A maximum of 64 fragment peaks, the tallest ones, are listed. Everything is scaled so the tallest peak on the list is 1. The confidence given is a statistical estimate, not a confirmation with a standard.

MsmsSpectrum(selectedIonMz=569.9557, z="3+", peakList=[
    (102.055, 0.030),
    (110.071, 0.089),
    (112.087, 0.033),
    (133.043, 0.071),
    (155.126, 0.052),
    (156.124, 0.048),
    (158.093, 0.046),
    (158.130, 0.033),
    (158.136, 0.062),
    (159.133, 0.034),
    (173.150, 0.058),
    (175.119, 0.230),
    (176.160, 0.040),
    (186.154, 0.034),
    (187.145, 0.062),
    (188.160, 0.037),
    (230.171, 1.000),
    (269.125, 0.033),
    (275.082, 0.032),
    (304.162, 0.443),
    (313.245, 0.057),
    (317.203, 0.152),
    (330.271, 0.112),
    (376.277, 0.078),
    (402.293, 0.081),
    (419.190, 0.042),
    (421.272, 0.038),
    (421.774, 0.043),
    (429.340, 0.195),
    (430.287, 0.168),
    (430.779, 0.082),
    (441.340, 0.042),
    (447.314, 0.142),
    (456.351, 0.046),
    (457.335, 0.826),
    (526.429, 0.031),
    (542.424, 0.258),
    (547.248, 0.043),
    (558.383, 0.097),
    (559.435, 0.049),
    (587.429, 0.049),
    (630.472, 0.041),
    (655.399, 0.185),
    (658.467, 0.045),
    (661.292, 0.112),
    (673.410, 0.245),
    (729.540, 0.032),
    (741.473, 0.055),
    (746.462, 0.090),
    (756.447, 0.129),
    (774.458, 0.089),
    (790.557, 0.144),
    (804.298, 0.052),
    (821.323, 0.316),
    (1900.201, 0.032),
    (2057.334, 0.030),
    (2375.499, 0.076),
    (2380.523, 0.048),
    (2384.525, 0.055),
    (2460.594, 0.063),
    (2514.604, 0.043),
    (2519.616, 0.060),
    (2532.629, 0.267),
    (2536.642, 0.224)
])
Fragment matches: 175.119 (y1 +R); 304.162 (y2 +E); 419.190 (y3 +D); 547.248 (y4 +Q); 661.292 (y5 +N); 821.323 (y6 +C[Carbamidomethyl]); 558.383 (b3 +SIK[TMT6plex]); 673.410 (b4 +D); 774.458 (b5 +T); 158.093 (y1-NH3); 804.298 (y6-NH3); 655.399 (b4-H2O); 756.447 (b5-H2O); 746.462 (a5); 102.055 (imm. E); 112.087 (imm. R-NH3); 133.043 (imm. C(cam)); 230.171 (tag ion)
Peptide call: SIK[TMT6plex]DTIC[Carbamidomethyl]NQDER
P(correct): 99%
Elemental formula: C66[13C]4H119N20[15N]O26S | Intensity explained: 43% | Cleavages seen: 9 of 11 | Protein match: Coronin-1C (CORO1C, Q9ULV4) | Location: 450-461 | Taxon: Homo sapiens | Neutral mass: 1706.845 Da

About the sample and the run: Source species: Homo sapiens. Recorded for this sample: strain: iPSC line with NKX2-1 GFP and SFTPC tdTomato reporters; material: iPSC-derived alveolar epithelial type 2 cells; genotype: doxycycline-inducible KRAS G12D in AAVS1; extract: whole proteome; tmt mix: doxycycline vs vehicle. The digesting enzyme was trypsin. What were the spectra measured on? Q Exactive HF-X. Fragment peaks have been charge-reduced to 1+ wherever their charge could be determined.